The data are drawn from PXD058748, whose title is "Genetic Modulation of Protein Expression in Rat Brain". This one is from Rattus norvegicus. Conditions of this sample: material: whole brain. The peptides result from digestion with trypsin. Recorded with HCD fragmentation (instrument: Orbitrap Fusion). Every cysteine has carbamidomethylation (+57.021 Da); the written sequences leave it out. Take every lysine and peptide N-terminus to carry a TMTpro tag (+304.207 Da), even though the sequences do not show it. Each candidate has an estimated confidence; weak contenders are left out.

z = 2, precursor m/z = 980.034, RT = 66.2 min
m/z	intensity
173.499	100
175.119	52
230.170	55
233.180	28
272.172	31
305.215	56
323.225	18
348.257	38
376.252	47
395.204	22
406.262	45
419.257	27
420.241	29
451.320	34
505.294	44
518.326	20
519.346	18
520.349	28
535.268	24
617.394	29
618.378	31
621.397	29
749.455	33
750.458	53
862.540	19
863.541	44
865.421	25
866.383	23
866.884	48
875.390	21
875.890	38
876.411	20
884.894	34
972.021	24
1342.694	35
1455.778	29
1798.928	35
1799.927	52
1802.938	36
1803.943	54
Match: AELSGNCSPLLIQPR
ID confidence: very likely, 90%
Modified residues: only the fixed ones | Molecular formula: C78[13C]7H144N22[15N]2O26S | From protein: Rho GTPase-activating protein 39 (Arhgap39, A6HSD4) | Measured neutral mass: 1958.053 Da | Order taken from the database: S4-Q13
Peaks accounted for: 305.22 (intact tag); 175.12 (y1); 376.25 (b1); 505.29 (b2); 348.26 (a1); 618.38 (b3); 272.17 (y2)